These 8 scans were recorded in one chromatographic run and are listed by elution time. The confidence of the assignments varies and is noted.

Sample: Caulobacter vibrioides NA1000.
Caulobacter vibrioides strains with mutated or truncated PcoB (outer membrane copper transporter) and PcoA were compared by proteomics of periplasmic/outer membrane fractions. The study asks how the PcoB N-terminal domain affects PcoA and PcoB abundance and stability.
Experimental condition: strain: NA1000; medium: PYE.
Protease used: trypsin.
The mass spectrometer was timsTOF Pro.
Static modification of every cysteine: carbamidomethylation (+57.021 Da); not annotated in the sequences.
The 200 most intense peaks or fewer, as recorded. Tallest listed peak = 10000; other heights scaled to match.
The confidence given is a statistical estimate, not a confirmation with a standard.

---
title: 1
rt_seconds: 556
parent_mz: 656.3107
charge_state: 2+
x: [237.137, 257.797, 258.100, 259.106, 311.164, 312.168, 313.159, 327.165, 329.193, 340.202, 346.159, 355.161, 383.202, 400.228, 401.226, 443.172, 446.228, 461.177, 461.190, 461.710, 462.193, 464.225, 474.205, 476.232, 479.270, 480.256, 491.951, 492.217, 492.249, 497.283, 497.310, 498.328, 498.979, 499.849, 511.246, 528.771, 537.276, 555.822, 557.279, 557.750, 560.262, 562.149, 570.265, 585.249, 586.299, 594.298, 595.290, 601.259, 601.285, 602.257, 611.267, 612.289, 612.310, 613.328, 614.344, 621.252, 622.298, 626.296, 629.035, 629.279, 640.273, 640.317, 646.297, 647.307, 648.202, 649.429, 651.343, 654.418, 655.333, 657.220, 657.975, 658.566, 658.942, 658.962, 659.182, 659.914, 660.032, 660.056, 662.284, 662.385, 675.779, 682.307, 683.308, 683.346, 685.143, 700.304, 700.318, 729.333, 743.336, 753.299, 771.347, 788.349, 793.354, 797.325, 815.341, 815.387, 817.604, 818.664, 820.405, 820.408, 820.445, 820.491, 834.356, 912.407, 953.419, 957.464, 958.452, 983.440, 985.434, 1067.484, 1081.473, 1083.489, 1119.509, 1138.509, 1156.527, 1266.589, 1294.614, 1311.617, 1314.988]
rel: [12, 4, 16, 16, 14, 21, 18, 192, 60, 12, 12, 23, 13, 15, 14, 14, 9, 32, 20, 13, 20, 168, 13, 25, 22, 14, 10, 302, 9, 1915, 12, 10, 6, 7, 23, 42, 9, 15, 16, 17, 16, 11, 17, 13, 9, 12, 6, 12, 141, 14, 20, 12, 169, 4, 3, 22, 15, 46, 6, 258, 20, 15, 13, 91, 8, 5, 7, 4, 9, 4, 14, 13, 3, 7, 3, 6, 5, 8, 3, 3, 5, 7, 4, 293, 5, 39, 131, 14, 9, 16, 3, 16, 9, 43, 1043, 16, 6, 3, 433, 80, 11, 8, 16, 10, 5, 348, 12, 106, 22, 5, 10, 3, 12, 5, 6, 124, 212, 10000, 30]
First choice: TN[Ammonia-loss]GVHHADPAPGR
Assignment confidence: likely
Assigned peaks: 329.193 is y3 +PGR, 400.228 is y4 +A, 497.283 is y5 +P, 612.310 is y6 +D, 683.346 is y7 +A, 820.405 is y8 +H, 957.464 is y9 +H, 528.771 is y10^2 +V, 557.279 is y11^2 +G, 355.161 is b4, 492.217 is b5 +H, 629.279 is b6 +H, 700.318 is b7 +A, 815.341 is b8 +D, 983.440 is b10 +PA, 312.168 is y3-17, 383.202 is y4-17, 480.256 is y5-17, 594.298 is y6-18, 474.205 is b5-18, 611.267 is b6-18, 682.307 is b7-18, 797.325 is b8-18, 327.165 is a4, 464.225 is a5, 601.285 is a6, 647.307 is precursor-18^2, 1311.617 is precursor, 346.159 is int(HHA), 461.190 is int(HHAD), 683.308 is b7-18+i

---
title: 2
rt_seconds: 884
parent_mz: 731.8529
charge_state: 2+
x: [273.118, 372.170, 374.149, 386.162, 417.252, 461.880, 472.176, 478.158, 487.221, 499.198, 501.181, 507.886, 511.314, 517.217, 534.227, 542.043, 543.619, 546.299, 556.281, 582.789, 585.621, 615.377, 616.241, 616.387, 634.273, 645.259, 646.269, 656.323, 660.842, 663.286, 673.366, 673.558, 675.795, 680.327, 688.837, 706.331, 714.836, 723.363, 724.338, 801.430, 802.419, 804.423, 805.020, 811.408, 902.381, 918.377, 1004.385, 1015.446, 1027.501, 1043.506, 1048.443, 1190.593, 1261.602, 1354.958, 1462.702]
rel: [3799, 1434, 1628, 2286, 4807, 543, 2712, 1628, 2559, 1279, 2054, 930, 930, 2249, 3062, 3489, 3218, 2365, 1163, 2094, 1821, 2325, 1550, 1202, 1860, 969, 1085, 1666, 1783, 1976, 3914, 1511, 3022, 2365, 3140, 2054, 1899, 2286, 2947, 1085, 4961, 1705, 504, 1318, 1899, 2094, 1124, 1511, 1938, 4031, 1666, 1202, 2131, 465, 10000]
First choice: SGQFNQQQQEIR
Assignment confidence: confident
Matched intensity: 27% | Termini: one end was not made by the enzyme | Residues the ladder does not order: S1-Q3, E10-R12
Assigned peaks: 417.252 is y3 +EIR, 673.366 is y5 +QQ, 801.430 is y6 +Q, 1043.506 is y8 +NQ, 1190.593 is y9 +F, 273.118 is b3 +SGQ, 534.227 is b5 +FN, 645.259 is b6-17, 1462.702 is precursor

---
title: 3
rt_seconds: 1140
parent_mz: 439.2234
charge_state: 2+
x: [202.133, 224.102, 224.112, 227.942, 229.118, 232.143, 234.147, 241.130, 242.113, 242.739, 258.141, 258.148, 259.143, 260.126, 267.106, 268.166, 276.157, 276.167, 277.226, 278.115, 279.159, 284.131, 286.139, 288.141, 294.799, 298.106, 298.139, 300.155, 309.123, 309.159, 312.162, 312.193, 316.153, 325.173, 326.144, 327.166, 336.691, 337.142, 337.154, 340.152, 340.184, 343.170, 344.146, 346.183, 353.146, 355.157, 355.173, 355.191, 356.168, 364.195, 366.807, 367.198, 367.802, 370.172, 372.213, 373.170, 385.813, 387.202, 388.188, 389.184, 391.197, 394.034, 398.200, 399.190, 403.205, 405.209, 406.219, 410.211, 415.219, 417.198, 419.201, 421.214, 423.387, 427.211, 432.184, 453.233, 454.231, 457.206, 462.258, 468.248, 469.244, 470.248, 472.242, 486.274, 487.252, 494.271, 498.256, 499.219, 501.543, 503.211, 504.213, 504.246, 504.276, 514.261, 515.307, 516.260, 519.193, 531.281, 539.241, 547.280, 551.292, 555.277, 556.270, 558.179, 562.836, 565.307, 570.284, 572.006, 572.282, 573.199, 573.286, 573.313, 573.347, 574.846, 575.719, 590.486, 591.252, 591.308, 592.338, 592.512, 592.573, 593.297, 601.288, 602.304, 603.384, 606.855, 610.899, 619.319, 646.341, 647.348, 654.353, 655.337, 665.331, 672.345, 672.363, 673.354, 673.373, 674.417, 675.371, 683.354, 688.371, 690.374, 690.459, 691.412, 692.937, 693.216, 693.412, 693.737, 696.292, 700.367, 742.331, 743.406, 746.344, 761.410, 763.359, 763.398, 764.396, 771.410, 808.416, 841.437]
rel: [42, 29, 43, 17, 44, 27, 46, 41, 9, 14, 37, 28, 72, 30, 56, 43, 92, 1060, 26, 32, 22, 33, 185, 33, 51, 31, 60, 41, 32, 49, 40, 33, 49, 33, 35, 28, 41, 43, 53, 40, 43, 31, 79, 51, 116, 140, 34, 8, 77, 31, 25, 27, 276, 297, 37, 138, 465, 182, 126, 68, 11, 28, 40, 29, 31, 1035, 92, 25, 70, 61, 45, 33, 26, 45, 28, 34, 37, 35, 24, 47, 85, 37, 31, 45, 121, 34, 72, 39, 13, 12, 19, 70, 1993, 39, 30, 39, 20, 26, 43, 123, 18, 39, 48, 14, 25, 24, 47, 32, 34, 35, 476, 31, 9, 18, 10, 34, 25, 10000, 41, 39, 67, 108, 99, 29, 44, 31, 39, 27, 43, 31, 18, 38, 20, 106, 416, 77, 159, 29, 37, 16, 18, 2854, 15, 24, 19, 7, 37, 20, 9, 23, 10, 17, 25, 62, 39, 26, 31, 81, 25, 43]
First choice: no peptide assigned

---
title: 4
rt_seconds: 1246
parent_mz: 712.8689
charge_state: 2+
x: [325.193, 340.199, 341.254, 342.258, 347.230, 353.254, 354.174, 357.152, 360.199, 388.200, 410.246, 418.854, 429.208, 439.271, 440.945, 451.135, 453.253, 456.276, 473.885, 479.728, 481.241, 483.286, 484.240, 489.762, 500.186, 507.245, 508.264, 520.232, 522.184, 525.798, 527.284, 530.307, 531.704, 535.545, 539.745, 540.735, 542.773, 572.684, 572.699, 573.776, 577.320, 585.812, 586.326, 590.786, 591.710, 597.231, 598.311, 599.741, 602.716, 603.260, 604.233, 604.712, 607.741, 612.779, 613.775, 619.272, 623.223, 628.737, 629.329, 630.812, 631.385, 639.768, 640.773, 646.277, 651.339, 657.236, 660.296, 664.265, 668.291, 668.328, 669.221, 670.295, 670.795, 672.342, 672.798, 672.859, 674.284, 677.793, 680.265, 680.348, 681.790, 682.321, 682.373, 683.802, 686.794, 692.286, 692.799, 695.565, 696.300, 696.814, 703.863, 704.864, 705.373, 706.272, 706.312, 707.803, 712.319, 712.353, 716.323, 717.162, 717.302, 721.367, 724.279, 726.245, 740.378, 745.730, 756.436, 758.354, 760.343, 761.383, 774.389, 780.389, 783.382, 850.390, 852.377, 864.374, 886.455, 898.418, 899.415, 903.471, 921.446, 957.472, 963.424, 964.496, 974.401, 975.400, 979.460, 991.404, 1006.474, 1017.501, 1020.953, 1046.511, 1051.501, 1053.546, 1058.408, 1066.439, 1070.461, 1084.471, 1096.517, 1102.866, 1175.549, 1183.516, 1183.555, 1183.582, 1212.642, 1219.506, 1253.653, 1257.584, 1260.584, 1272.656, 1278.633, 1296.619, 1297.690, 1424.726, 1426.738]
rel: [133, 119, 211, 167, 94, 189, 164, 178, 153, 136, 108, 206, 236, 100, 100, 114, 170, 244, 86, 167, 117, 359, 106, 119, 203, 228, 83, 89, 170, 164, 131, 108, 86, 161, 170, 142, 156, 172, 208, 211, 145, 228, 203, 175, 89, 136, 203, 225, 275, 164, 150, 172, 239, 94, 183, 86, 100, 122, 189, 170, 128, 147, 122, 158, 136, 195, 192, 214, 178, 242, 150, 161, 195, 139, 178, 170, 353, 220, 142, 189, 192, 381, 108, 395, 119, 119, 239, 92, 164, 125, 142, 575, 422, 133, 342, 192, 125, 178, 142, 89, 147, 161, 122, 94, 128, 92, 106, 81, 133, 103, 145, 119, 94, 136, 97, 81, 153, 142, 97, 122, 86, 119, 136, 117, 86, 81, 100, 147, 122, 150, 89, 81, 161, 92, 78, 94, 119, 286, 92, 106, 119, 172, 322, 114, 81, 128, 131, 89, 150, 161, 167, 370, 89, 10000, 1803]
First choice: KLVDADSAYDTVK
Assignment confidence: unlikely
Assigned peaks: 347.230 is y3 +TVK, 783.382 is y7, 898.418 is y8 +D, 1084.471 is y10 +DA, 1183.555 is y11 +V, 1296.619 is y12 +L, 341.254 is b3 +KLV, 456.276 is b4 +D, 539.745 is b10^2, 1278.633 is b12 +TV, 1260.584 is b12-18, 630.812 is b12-18^2, 703.863 is precursor-18^2, 1424.726 is precursor, 899.415 is y8+i

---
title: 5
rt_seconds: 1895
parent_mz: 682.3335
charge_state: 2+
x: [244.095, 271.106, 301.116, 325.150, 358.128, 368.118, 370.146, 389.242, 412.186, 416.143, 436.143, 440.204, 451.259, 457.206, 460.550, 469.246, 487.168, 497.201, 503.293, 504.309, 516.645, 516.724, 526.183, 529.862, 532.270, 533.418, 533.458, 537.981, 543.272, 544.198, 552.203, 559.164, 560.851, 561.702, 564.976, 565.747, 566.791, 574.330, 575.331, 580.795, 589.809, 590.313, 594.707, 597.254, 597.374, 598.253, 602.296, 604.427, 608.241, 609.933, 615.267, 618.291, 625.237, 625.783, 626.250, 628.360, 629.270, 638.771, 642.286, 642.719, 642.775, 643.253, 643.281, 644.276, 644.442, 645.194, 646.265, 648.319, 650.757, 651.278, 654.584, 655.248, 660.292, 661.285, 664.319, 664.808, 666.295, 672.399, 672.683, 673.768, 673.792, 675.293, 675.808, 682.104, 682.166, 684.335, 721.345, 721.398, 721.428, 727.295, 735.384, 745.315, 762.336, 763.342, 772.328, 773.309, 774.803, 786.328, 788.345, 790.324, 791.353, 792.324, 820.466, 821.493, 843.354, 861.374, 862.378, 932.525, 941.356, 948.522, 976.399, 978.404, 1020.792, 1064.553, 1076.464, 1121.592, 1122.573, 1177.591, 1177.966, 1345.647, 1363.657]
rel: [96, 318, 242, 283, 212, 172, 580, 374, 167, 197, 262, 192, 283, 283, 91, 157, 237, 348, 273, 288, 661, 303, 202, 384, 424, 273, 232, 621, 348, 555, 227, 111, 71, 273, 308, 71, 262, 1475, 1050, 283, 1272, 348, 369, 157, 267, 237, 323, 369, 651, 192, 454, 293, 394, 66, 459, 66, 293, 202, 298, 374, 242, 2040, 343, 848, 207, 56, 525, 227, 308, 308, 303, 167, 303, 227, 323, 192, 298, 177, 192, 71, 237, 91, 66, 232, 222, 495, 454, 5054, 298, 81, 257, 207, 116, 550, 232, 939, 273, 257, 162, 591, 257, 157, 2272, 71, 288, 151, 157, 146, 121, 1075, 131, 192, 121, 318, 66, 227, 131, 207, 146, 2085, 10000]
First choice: GEGGDQVFANLTR
Assignment confidence: confident
Matched intensity: 46% | Termini: one end was not made by the enzyme | Residues the ladder does not order: G1-E2, N10-R13
Assigned peaks: 503.293 is y4, 574.330 is y5 +A, 721.398 is y6 +F, 820.466 is y7 +V, 948.522 is y8 +Q, 1177.591 is y11 +GGD, 244.095 is b3 +GEG, 301.116 is b4 +G, 416.143 is b5 +D, 544.198 is b6 +Q, 790.324 is b8 +VF, 861.374 is b9 +A, 580.795 is y11-17^2, 526.183 is b6-18, 626.250 is b7-17, 772.328 is b8-18, 773.309 is b8-17, 843.354 is b9-18, 762.336 is a8, 1363.657 is precursor, 575.331 is y5+i, 862.378 is b9+i

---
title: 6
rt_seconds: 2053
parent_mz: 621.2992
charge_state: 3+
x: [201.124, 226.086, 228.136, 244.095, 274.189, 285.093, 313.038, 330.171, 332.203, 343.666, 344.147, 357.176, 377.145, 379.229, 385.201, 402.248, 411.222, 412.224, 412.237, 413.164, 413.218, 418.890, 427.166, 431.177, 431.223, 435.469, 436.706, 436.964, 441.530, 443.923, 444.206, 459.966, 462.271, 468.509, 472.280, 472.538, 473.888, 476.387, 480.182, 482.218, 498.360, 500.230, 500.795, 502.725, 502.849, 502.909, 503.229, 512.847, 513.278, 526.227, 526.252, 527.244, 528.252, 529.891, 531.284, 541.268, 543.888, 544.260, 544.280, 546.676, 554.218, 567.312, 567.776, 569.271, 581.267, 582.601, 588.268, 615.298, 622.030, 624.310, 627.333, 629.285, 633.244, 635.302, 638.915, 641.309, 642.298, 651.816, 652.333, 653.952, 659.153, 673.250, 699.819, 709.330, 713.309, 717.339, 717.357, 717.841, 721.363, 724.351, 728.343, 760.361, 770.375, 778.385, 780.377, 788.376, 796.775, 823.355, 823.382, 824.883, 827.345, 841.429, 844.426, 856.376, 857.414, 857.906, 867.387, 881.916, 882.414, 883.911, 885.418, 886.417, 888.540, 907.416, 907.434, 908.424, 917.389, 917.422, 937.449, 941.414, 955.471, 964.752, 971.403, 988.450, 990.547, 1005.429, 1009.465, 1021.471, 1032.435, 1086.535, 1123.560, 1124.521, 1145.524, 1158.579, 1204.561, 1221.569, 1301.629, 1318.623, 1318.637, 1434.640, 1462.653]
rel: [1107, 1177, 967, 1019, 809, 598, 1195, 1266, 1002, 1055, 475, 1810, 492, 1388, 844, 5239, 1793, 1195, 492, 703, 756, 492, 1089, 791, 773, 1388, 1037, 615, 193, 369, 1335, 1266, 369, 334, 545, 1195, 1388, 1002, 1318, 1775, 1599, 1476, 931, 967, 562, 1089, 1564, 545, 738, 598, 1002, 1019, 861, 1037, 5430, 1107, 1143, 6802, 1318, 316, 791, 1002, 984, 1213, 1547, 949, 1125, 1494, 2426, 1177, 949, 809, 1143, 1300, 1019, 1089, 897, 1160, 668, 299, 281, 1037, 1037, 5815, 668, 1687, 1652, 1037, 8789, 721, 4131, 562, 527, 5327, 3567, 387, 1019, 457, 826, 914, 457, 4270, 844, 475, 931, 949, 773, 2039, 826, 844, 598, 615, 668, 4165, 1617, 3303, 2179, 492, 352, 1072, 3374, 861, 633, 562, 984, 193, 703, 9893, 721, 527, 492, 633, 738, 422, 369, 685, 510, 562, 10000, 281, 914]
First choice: VTDLDPSINEGW[Trp->Kynurenin]EAGVR
Assignment confidence: probable
Matched intensity: 46% | Residues the ladder does not order: D3-L4, A14-G15, V16-R17
Assigned peaks: 274.189 is y2 +VR, 402.248 is y4 +AG, 531.284 is y5 +E, 721.363 is y6 +W[Trp->Kynurenin], 778.385 is y7 +G, 907.434 is y8 +E, 1021.471 is y9 +N, 567.776 is y10^2 +I, 1221.569 is y11 +S, 1318.637 is y12 +P, 717.339 is y13^2 +D, 881.916 is y16^2 +TDL, 201.124 is b2 +VT, 544.260 is b5 +DLD, 641.309 is b6 +P, 728.343 is b7 +S, 841.429 is b8 +I, 955.471 is b9 +N, 513.278 is y5-18, 760.361 is y7-18, 502.725 is y9-17^2, 1204.561 is y11-17, 1301.629 is y12-17, 411.222 is b4-18, 526.252 is b5-18, 937.449 is b9-18, 1124.521 is b11-17, 615.298 is precursor-18^3, 228.136 is int(IN), 244.095 is int(NE), 344.147 is int(DLD), 357.176 is int(INE), 377.145 is int(EGW[Trp->Kynurenin]), 444.206 is int(SINE), 717.841 is y13^2+i, 882.414 is y16^2+i

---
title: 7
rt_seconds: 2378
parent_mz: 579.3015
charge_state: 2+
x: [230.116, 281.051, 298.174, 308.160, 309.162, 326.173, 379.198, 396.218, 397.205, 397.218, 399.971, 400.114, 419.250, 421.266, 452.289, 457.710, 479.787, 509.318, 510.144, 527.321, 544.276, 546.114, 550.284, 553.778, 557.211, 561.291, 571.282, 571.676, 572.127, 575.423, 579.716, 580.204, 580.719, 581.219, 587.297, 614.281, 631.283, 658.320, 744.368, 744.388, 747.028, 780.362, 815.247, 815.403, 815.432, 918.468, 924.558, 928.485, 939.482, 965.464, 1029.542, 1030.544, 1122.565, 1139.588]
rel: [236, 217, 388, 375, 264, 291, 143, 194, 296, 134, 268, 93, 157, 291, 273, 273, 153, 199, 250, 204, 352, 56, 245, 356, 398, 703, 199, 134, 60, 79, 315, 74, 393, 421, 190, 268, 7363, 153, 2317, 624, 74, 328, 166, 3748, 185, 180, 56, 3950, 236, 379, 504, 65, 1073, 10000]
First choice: QTLALD[Dehydrated]DMLR
Assignment confidence: possible
Next best: QTLALDD[Dehydrated]MLR [possible]
Assigned peaks, taking the likeliest candidate: 419.250 is y3 +MLR, 631.283 is y5 +D[Dehydrated]D, 744.368 is y6 +L, 815.403 is y7 +A, 928.485 is y8 +L, 1029.542 is y9 +T, 230.116 is b2 +QT, 527.321 is b5 +LAL, 326.173 is b3-17, 396.218 is b4-18, 397.205 is b4-17, 509.318 is b5-18, 965.464 is b9-18, 1030.544 is y9+i

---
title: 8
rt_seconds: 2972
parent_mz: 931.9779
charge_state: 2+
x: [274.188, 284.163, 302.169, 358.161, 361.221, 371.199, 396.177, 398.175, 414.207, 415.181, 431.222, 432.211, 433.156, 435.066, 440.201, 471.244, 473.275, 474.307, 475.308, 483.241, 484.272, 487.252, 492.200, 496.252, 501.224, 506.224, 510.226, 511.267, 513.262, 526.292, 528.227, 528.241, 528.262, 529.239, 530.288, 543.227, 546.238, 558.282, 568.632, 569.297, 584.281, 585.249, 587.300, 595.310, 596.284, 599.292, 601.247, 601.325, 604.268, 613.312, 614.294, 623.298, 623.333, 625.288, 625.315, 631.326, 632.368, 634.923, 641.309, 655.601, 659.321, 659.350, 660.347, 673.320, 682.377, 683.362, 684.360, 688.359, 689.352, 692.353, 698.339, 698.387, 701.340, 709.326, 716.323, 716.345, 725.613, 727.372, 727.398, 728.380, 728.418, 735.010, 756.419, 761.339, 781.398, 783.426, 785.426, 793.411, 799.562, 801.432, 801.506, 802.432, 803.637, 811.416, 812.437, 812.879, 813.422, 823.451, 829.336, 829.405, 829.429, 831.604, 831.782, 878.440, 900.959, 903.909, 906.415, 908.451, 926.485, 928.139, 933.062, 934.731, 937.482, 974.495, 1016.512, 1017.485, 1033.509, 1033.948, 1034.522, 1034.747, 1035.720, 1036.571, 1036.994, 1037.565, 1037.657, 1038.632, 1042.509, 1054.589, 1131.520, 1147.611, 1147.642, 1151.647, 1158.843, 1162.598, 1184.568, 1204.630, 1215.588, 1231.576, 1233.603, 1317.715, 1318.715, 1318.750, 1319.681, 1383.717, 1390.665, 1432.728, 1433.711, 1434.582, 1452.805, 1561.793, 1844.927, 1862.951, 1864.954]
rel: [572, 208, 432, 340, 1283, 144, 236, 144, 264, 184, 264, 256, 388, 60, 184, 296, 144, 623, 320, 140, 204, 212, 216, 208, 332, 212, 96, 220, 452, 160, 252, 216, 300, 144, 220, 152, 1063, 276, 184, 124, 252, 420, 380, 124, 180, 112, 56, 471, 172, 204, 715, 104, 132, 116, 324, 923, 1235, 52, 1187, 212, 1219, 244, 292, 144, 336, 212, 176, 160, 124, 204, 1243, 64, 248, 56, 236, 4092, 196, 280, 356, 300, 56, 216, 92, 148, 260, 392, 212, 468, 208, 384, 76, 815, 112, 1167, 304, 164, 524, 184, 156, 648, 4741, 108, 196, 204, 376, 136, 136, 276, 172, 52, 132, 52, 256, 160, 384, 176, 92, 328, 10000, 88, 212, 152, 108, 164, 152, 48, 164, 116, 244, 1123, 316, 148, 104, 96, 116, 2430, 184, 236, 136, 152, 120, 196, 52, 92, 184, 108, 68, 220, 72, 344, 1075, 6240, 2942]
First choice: TSLEDLGLPDW[Trp->Kynurenin]GTLSVR
Assignment confidence: probable
Matched intensity: 61% | Residues the ladder does not order: T1-L3, D10-W11, G12-T13, V16-R17
Assigned peaks: 274.188 is y2 +VR, 361.221 is y3 +S, 474.307 is y4 +L, 632.368 is y6 +GT, 937.482 is y8 +DW[Trp->Kynurenin], 1034.522 is y9 +P, 1147.611 is y10 +L, 1204.630 is y11 +G, 1317.715 is y12 +L, 659.350 is y12^2, 1432.728 is y13 +D, 1561.793 is y14 +E, 781.398 is y14^2, 302.169 is b3 +TSL, 431.222 is b4 +E, 546.238 is b5 +D, 659.321 is b6 +L, 716.345 is b7 +G, 829.429 is b8 +L, 926.485 is b9 +P, 1231.576 is b11 +DW[Trp->Kynurenin], 1016.512 is y9-18, 1017.485 is y9-17, 284.163 is b3-18, 528.227 is b5-18, 641.309 is b6-18, 698.339 is b7-18, 811.416 is b8-18, 631.326 is a6, 801.432 is a8, 1862.951 is precursor, 358.161 is int(LED), 415.181 is int(EDLG), 471.244 is int(LEDL), 475.308 is y4+i, 1318.715 is y12+i